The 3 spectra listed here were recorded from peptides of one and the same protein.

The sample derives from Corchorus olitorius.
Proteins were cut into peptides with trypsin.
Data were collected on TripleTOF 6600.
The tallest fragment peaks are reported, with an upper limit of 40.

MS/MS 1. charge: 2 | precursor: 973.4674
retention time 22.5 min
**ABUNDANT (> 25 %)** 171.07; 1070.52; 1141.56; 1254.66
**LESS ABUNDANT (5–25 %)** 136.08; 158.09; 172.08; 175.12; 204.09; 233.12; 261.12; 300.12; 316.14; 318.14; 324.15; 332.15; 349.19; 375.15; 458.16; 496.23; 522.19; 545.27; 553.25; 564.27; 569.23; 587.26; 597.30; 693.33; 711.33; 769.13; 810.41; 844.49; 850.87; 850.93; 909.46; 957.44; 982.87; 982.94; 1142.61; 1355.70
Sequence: STEGTDTLAPYVNTFSSR
Conf.: 99%
Other possibilities: none in contention
Explained peaks: 175.12 y(1) +R, 349.19 y(3) +SS, 597.30 y(5) +TF, 711.33 y(6) +N, 810.41 y(7) +V, 1070.52 y(9) +PY, 1141.56 y(10) +A, 1254.66 y(11) +L, 1355.70 y(12) +T, 318.14 b(3) +STE, 375.15 b(4) +G, 158.09 y(1)-NH3, 332.15 y(3)-NH3, 693.33 y(6)-H2O, 171.07 b(2)-H2O, 300.12 b(3)-H2O, 261.12 PY internal, 136.08 Y immonium

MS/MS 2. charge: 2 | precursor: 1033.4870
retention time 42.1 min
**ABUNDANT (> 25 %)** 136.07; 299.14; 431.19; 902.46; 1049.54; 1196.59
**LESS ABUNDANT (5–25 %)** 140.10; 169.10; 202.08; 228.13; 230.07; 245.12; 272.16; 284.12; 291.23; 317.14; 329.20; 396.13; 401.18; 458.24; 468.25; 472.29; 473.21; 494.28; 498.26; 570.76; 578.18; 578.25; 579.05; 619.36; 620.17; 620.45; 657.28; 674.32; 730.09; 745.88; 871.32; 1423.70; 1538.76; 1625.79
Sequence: YYNSDNLFFPGEFISPR
Conf.: 99%
Other possibilities: none in contention
Explained peaks: 272.16 y(2) +PR, 472.29 y(4) +IS, 619.36 y(5) +F, 902.46 y(8) +PGE, 1049.54 y(9) +F, 1196.59 y(10) +F, 1423.70 y(12) +NL, 1538.76 y(13) +D, 1625.79 y(14) +S, 299.14 a(2), 202.08 NS internal, 228.13 NL internal, 245.12 FP internal, 284.12 PGE internal, 431.19 FPGE internal, 136.07 Y immonium

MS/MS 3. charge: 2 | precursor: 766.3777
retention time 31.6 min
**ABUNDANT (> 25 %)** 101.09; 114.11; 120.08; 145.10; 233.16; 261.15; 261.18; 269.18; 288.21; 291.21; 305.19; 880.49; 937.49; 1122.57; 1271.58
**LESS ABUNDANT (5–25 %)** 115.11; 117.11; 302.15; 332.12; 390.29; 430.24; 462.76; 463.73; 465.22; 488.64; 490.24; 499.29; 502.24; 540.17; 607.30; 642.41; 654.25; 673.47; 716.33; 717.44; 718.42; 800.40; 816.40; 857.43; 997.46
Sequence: FLC[Methylthio]GQGYSTQLLR
Conf.: 99%
Other possibilities: none in contention
Explained peaks: 288.21 y(2) +LR, 717.44 y(6), 880.49 y(7) +Y, 937.49 y(8) +G, 1122.57 y(10) +GQ, 1271.58 y(11) +C[Methylthio], 261.15 b(2) +FL, 233.16 a(2), 120.08 F immonium

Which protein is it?
Peptidase S8/S53 domain-containing protein (COLO4_25547, A0A1R3I1P3).

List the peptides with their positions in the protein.
YYNSDNLFFPGEFISPR (192-208), STEGTDTLAPYVNTFSSR (472-489), FLCGQGYSTQLLR (614-626).

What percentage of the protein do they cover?
6%, that is 48 of 747 residues.